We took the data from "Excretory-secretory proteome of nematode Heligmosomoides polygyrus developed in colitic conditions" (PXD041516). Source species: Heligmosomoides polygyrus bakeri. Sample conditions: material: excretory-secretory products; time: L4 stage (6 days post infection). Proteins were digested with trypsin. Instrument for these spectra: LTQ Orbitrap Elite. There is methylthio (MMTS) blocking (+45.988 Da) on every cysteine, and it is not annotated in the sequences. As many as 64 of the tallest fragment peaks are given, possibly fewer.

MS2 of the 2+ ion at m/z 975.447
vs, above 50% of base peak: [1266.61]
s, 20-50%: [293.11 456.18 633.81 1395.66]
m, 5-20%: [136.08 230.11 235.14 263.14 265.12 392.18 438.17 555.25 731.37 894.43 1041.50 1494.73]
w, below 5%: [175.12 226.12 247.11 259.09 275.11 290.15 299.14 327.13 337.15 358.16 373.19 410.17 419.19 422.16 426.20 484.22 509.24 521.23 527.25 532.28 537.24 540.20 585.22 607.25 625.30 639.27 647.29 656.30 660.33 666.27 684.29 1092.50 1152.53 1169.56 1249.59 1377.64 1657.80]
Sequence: EYYVEPQFYAQLEDR
Estimated confidence: 0.99
Could also be: n/a
Modifications: none
Theoretical neutral mass: 1948.8843 Da
Intensity explained: 91%
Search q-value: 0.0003
Organism: Heligmosomoides polygyrus
Neutral mass: 1948.879 Da
Order taken from the database: E1-Y2
Assignments:
y1 +R 175.12
y2 +D 290.15
y3 +E 419.19
y4 +L 532.28
y5 +Q 660.33
y6 +A 731.37
y7 +Y 894.43
y8 +F 1041.50
y9 +Q 1169.56
y10 +P 1266.61
y10 2+ 633.81
y11 +E 1395.66
y12 +V 1494.73
y13 +Y 1657.80
b2 +EY 293.11
b3 +Y 456.18
b4 +V 555.25
b5 +E 684.29
y9-NH3 1152.53
y10-NH3 1249.59
y10-NH3 2+ 625.30
y11-H2O 1377.64
b2-H2O 275.11
b3-H2O 438.17
b4-H2O 537.24
b5-H2O 666.27
a2 265.12
a4 527.25
a5 656.30
internal PQ 226.12
internal YV-CO 235.14
internal YV 263.14
internal YY-CO 299.14
internal YY 327.13
internal LED 358.16
internal PQF 373.19
internal YVE 392.18
internal YYV 426.20
Y immonium 136.08